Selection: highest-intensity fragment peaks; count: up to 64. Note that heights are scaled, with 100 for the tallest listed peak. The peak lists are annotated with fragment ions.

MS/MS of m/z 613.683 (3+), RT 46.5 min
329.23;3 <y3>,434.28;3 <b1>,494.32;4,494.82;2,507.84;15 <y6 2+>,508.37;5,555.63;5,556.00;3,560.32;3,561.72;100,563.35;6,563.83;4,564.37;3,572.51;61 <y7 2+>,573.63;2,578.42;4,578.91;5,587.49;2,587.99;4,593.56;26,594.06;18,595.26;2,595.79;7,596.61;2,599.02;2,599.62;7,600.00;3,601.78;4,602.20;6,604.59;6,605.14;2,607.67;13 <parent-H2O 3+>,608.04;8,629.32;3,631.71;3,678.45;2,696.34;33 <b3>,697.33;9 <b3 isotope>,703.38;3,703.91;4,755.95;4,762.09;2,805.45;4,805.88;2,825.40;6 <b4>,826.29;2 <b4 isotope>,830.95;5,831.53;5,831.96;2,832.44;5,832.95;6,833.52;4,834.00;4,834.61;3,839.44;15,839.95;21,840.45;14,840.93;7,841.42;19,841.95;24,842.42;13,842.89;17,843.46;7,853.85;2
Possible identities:
#1 (tmtpro)-EFDEK(tmtpro)PRPGR (confident)
PTMs: a TMTpro tag on the N-terminus and a TMTpro tag on K5
Monoisotopic mass: 1838.0296 Da
Intensity explained: 25%
Cleavages seen: 4 of 9
Species: Streptomyces formicae
Neutral mass: 1838.027 Da
Cleavage: one end was not made by the enzyme
Stretches of unproven order: F2-D3, K5-R7, P8-R10

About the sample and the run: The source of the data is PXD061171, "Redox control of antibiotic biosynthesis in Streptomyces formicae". Sample organism: Streptomyces formicae. The sample: material: whole-cell biomass; medium: SFM agar; time: 5 days growth. Digestion of the proteins employed trypsin. For these measurements the instrument was Orbitrap Eclipse and fragmentation was done by CID. Fragment m/z values are accurate only to about 0.5.